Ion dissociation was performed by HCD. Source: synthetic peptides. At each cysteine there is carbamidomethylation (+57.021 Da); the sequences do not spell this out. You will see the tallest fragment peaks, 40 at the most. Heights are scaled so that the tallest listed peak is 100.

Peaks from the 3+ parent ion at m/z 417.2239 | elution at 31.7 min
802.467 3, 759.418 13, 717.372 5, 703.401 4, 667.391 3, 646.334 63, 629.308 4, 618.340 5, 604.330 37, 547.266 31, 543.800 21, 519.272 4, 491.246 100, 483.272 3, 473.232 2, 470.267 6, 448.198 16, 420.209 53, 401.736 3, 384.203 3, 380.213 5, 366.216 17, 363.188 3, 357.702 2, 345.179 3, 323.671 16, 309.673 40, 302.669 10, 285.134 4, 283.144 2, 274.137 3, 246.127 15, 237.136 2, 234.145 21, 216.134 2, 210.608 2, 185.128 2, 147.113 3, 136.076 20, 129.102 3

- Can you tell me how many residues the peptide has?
  Peptide length = 11 residues.

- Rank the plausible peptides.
  1. YFHVVIAGESK | 99%

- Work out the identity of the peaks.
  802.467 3 y8+, 759.418 13 b6+, 717.372 5 none, 703.401 4 y7+, 667.391 3 none, 646.334 63 b5+, 629.308 4 none, 618.340 5 a5+, 604.330 37 y6+, 547.266 31 b4+, 543.800 21 y10++, 519.272 4 a4+, 491.246 100 y5+, 483.272 3 int FHVV, 473.232 2 y5-H2O+, 470.267 6 y9++, 448.198 16 b3+, 420.209 53 y4+, 401.736 3 y8++, 384.203 3 int FHV, 380.213 5 b6++, 366.216 17 none, 363.188 3 y3+, 357.702 2 none, 345.179 3 y3-H2O+, 323.671 16 b5++, 309.673 40 none, 302.669 10 y6++, 285.134 4 int FH, 283.144 2 a2+, 274.137 3 b4++, 246.127 15 y5++, 237.136 2 int HV, 234.145 21 y2+, 216.134 2 y2-H2O+, 210.608 2 y4++, 185.128 2 int IA, 147.113 3 y1+, 136.076 20 imm Y, 129.102 3 y1-H2O+

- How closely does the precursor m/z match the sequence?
  Error -0.3 ppm vs. calculated m/z 417.2240.

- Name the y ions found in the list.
  y1, y2, y3, y4, y5, y6, y7, y8, y9 and y10.

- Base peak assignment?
  The ion y5+ accounts for m/z 491.246: the last 5 residues (AGESK), charge 1+.

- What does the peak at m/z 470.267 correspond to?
  m/z 470.267 is y9++: the last 9 residues (HVVIAGESK), charge 2+.